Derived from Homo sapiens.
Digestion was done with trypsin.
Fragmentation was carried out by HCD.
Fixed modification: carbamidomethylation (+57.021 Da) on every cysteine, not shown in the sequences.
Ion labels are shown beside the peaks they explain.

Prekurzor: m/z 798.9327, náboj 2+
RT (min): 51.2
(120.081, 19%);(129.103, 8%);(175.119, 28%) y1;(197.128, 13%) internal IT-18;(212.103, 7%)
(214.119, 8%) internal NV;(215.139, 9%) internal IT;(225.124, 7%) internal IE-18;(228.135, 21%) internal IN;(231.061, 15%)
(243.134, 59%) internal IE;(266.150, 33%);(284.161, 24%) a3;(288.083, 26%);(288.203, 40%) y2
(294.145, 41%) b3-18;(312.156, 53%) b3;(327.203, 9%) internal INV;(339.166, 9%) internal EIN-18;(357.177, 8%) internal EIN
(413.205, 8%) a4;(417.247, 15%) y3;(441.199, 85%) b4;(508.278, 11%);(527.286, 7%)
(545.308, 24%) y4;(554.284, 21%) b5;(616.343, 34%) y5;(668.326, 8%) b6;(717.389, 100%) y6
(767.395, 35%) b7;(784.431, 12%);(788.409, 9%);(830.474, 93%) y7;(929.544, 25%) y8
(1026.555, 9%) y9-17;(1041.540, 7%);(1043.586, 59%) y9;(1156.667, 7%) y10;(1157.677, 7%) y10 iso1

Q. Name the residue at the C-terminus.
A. Arginine (R).

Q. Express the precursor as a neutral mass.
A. That works out to 1595.851 Da: (m/z − 1.00728) × 2.

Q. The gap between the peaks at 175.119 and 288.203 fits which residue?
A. A gap of 113.084 fits leucine or isoleucine (L/I), residue mass 113.084.

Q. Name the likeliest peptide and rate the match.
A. (-17.03)-QSIEINVITAQELR [firm]

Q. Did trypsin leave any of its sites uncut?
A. None were missed.